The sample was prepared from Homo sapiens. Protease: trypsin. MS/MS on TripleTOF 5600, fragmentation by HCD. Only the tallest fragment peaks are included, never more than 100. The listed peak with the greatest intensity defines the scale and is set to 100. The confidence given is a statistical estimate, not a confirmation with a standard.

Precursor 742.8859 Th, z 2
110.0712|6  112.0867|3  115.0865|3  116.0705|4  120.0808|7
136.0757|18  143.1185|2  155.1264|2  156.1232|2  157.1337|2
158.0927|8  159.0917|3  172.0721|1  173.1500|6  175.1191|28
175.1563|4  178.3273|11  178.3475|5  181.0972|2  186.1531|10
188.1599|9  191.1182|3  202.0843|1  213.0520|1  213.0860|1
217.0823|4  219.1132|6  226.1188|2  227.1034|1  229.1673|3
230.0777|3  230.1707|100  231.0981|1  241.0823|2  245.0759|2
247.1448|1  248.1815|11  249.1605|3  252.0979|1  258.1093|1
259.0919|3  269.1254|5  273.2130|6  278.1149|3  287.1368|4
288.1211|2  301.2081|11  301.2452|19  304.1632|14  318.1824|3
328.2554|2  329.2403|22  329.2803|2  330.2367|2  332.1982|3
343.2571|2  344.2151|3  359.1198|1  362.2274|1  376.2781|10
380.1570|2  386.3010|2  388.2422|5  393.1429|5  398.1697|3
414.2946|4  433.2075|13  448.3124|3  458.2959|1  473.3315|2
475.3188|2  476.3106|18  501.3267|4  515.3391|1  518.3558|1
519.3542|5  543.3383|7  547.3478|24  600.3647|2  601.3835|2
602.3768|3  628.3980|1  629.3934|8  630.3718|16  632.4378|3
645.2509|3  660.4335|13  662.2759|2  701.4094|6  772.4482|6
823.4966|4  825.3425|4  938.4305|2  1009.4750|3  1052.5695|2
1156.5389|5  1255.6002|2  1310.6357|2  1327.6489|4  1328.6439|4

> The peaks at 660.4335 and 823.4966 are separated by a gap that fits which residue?
Peak-to-peak difference 163.0631; matches tyrosine (Y), residue mass 163.0633.

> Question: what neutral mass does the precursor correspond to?
1483.757 Da, where the mass equals 2 times (m/z − 1.00728).

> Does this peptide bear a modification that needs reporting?
Yes, namely a TMT 6/10/11-plex tag on the N-terminus.

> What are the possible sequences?
(+229.16)-VFALYNDEER
Certainty: 0.99

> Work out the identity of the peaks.
immonium R-NH3: 112.0867
immonium F: 120.0808
immonium Y: 136.0757
y1-NH3: 158.0927
y1: 175.1191
intact tag: 230.1707
y2-NH3: 287.1368
a1: 301.2452
y2: 304.1632
b1: 329.2403
int(FAL): 332.1982
int(NDE): 359.1198
int(YND): 393.1429
y3: 433.2075
a2: 448.3124
b2-H2O: 458.2959
b2: 476.3106
a3: 519.3542
b3: 547.3478
a4: 632.4378
y5-NH3: 645.2509
b4: 660.4335
y5: 662.2759
b5: 823.4966
y6: 825.3425
y7: 938.4305
y8: 1009.4750
b7: 1052.5695
y9: 1156.5389
Likely also present: (+229.16)-AITDAAMM(+15.99)AEELK(+229.16)K(+229.16) (3+), giving y1 376.2781, b2 414.2946, b3 515.3391, b4 630.3718, b5 701.4094, b6 772.4482